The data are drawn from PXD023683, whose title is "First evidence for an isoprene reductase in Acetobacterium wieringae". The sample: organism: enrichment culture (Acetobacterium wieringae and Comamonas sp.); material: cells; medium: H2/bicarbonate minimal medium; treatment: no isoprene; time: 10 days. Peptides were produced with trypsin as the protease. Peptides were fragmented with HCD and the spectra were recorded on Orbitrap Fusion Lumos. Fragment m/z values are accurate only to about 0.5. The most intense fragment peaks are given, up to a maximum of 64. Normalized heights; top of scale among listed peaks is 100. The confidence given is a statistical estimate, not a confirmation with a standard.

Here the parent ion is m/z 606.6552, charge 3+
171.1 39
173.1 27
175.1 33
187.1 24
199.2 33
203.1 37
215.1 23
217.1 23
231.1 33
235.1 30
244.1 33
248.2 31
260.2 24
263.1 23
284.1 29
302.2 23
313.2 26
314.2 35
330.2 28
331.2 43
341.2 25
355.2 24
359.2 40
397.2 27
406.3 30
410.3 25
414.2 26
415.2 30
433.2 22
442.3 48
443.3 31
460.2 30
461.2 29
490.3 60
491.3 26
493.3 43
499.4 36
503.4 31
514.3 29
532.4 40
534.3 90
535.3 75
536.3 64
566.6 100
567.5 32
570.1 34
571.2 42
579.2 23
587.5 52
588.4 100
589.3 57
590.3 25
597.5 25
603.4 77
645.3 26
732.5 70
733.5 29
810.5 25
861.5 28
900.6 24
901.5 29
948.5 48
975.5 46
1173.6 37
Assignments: 175.1 is y1 +R | 359.2 is y3 +IA | 490.3 is y4 +M | 603.4 is y5 +L | 732.5 is y6 +E | 861.5 is y7 +E | 975.5 is y8 +N | 1173.6 is y10 +PT | 587.5 is y10++ | 203.1 is b2 +TT | 302.2 is b3 +V | 433.2 is b4 +M | 217.1 is b4++ | 532.4 is b5 +V | 645.3 is b6 +I | 341.2 is y3-H2O | 284.1 is b3-H2O | 415.2 is b4-H2O | 514.3 is b5-H2O | 491.3 is y4 isotope | 733.5 is y6 isotope
Sequence: TTVMVIPTNEELMIAR (very high)
Mods: none
Molecular formula: C78H136N20O25S2
Precursor error: +0.6 ppm
Bonds covered: 12 of 15
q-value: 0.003
Measured neutral mass: 1816.944 Da